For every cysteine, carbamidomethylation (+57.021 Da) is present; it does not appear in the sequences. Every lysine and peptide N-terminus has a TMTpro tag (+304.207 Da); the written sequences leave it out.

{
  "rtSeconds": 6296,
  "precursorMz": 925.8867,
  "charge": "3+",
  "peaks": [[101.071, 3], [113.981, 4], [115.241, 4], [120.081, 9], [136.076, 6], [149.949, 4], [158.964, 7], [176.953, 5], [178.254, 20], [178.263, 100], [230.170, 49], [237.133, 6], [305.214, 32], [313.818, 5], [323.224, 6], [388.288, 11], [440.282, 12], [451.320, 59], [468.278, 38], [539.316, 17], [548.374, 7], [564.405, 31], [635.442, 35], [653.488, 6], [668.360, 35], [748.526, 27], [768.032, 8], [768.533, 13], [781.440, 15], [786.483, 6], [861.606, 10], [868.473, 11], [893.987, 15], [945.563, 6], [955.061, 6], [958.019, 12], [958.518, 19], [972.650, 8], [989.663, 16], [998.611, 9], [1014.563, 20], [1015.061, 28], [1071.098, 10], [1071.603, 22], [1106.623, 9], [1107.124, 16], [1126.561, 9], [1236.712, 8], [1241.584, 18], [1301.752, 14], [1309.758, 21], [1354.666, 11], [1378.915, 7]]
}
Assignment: YAELSEEDLKQLLALK
Confidence: 99%
Alternative assignments: -
Modifications: only the fixed ones
Chemical formula: C108[13C]21H214N22[15N]6O37
Mass error: +4.7 ppm
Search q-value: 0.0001
Protein match: NAD kinase 2, mitochondrial (Nadk2, Q8C5H8)
Position in protein: 77-92
Measured neutral mass: 2774.638 Da
Order taken from the database: none
Peaks accounted for: y1 451.320 | b1 468.278 | y3 635.442 | b3 668.360 | intact tag 305.214 | y2 564.405 | b12^2+ iso1 1015.061 | y4 748.526 | b13^2+ iso1 1071.603 | b12^2+ 1014.563 | b11^2+ iso1 958.518 | b8 1241.584 | b2 539.316 | y6 989.663 | b14^2+ iso1 1107.124 | b10^2+ 893.987 | b4 781.440 | y8^2+ iso1 768.533 | b11^2+ 958.019 | a1 440.282 | b5 868.473 | b9 1354.666 | y5 861.606 | b13^2+ 1071.098 | b7 1126.561 | b14^2+ 1106.623 | y6-NH3 972.650 | y8^2+ 768.032 | Imm-Y 136.076 | Imm-Q 101.071

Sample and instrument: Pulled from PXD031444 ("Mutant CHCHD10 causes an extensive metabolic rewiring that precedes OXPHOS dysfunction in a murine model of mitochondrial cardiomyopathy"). The biological material was derived from Mus musculus. The sample: material: heart. Peptides were produced with trypsin as the protease. The mass spectrometer used was Orbitrap Fusion Lumos, with HCD as the fragmentation method.